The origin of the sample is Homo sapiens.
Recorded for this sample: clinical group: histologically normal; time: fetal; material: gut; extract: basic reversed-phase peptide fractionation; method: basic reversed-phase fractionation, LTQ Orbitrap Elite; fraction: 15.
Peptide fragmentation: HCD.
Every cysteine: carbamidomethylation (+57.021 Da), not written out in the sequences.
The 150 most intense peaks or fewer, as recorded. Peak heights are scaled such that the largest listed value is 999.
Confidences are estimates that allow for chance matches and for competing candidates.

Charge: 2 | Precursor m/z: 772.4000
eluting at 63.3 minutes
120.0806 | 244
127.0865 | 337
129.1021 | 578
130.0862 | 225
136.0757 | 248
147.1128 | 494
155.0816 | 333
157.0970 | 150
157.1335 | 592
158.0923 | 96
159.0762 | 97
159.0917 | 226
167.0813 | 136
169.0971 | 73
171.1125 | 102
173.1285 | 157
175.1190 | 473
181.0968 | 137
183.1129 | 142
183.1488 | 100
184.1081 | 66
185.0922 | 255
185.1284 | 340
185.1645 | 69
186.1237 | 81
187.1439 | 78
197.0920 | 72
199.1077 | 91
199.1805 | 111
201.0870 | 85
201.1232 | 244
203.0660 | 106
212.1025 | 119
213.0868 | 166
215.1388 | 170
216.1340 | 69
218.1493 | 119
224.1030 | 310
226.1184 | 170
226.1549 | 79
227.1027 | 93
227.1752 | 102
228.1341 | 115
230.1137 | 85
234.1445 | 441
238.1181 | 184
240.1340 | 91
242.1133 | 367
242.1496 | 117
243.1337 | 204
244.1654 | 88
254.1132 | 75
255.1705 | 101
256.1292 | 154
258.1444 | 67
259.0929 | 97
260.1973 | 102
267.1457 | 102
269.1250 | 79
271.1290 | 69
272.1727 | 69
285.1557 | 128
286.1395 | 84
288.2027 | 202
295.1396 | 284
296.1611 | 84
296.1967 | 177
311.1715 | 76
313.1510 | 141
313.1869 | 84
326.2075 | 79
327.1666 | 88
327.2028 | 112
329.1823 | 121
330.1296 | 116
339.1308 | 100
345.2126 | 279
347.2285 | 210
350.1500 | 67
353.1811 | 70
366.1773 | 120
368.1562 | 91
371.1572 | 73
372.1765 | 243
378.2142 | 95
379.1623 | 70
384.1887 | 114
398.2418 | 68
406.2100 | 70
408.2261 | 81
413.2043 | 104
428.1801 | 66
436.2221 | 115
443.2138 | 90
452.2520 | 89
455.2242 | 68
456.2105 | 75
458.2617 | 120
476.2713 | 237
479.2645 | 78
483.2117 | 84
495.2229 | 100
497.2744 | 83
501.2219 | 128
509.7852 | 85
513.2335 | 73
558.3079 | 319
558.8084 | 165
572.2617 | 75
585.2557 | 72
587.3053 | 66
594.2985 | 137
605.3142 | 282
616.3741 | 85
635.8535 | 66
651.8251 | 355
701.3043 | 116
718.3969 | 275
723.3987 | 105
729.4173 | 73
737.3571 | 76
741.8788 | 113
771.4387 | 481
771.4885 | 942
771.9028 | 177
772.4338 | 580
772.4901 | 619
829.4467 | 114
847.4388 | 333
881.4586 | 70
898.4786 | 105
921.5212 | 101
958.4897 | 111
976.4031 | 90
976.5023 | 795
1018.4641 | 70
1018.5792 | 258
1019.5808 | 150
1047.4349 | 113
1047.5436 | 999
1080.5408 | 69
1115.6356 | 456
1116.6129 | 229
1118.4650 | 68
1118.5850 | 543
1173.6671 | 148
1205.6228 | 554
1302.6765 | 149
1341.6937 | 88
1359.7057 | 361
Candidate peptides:
* ALGPSAAQ[Deamidated]ELEELSK | 95%
Modifications: deamidation on Q8; Elemental formula: C66H110N16O26; Explained intensity: 27%; Cleavages seen: 10 of 14; Organism: Homo sapiens; Observed mass: 1542.785 Da; Order not shown by the fragments: A1-L2, P4-A6, A7-Q8
Fragment matches: y1-H2O = 129.10, y1-NH3 = 130.09, y1 = 147.11, a2 = 157.13, b2 = 185.13, internal SAA-H2O = 212.10, y2-H2O = 216.13, internal GPS-H2O = 224.10, internal SAA = 230.11, y2 = 234.14, internal PSA-H2O = 238.12, internal GPS = 242.11, b3 = 242.15, internal PSA = 256.13, internal GPSA = 313.15, internal PSAA = 327.17, internal AQ[Deamidated]E = 330.13, y3 = 347.23, internal Q[Deamidated]EL = 372.18, b5-H2O = 408.23, internal AQ[Deamidated]EL = 443.21, internal PSAAQ[Deamidated] = 456.21, y4-H2O = 458.26, y4 = 476.27, b6-H2O = 479.26, b6 = 497.27, internal Q[Deamidated]ELE = 501.22, internal PSAAQ[Deamidated]E = 585.26, y5-H2O = 587.31, y11-H2O^2 = 594.30, y5 = 605.31, y12^2 = 651.83, y6 = 718.40, y7 = 847.44